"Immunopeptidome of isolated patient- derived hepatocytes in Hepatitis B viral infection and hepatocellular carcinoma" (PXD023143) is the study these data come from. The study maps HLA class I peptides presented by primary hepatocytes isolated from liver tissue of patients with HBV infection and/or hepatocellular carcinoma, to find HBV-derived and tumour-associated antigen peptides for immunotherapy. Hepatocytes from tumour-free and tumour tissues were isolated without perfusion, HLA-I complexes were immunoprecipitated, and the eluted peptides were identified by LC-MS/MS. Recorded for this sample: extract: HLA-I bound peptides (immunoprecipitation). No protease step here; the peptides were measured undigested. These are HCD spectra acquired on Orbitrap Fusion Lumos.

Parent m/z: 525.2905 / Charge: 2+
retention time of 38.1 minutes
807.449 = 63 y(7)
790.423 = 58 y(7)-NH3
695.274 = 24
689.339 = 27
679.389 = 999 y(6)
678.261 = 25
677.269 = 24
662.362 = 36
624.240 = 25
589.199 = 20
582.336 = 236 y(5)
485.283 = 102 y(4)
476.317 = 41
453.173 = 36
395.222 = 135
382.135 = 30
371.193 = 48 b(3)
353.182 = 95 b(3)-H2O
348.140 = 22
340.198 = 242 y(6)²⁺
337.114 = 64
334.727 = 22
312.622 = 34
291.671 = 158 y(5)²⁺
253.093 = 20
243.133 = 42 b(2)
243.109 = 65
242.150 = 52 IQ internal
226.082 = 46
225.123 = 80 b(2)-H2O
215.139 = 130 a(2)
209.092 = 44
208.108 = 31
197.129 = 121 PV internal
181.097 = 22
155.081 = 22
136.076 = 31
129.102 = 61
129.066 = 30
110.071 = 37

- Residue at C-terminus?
  Residue: arginine (R).

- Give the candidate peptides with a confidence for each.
  * EIQPPPVNR | 99%

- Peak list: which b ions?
  b2 and b3.

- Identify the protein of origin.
  GRB2-associated-binding protein 2 (GAB2, Q9UQC2), residues 507 to 515.

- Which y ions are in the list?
  y4, y5, y6 and y7.

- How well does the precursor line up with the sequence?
  From the calculated m/z, 525.2905, an error of -0.1 ppm follows.